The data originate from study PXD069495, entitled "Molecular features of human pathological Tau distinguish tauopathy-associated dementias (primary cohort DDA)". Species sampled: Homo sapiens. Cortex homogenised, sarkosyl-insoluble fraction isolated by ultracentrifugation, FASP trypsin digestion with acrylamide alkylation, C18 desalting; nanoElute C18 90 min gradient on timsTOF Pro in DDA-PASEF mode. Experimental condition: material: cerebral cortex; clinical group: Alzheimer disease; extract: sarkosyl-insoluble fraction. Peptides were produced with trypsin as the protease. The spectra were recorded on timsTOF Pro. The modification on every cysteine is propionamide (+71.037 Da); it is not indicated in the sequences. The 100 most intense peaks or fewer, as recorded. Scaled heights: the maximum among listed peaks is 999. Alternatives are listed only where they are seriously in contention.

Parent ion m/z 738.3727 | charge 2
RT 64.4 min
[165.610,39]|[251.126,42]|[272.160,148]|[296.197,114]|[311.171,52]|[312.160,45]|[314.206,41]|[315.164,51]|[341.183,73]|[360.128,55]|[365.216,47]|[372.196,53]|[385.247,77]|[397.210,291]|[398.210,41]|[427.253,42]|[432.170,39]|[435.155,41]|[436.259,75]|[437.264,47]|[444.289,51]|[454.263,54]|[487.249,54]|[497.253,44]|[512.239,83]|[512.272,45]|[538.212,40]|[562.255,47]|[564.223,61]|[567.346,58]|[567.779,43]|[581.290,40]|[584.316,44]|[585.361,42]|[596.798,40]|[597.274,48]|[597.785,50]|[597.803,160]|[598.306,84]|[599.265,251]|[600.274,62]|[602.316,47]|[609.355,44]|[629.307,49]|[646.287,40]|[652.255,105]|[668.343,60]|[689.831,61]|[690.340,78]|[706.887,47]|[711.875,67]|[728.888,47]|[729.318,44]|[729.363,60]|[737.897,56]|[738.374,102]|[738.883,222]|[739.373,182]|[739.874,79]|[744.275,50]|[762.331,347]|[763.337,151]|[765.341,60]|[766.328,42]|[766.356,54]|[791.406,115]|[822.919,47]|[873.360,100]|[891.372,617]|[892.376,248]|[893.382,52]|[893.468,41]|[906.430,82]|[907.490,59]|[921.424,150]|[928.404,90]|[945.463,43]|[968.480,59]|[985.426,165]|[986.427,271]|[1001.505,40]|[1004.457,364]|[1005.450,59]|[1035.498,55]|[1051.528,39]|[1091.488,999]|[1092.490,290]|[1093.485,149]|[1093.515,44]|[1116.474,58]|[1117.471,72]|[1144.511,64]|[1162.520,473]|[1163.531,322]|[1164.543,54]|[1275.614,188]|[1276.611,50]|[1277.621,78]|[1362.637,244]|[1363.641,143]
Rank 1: ISLASLEYSDYSK 0.99
Mods: none; Formula: C66H102N14O24; Precursor mass error: +7.9 ppm; Matched intensity: 59%; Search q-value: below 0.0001; From protein: Translation initiation factor eIF2B subunit alpha (EIF2B1, Q14232); Protein positions: 76-88; Organism: Homo sapiens; Measured neutral mass: 1474.731 Da; Order taken from the database: Y11-K13
Peak identities:
mz,ion
397.210,y3
512.239,y4
599.265,y5
762.331,y6
891.372,y7
1004.457,y8
1091.488,y9
1162.520,y10
1275.614,y11
1362.637,y12
314.206,b3
385.247,b4
585.361,b6
873.360,y7-H2O
986.427,y8-H2O
1144.511,y10-H2O
629.307,y11-H2O++
296.197,b3-H2O
454.263,b5-H2O
567.346,b6-H2O
729.363,precursor-H2O++
272.160,internal SLA
398.210,y3 isotope
763.337,y6 isotope
892.376,y7 isotope
893.382,y7 2nd isotope
1092.490,y9 isotope
1093.485,y9 2nd isotope
1163.531,y10 isotope
1164.543,y10 2nd isotope
1276.611,y11 isotope
1363.641,y12 isotope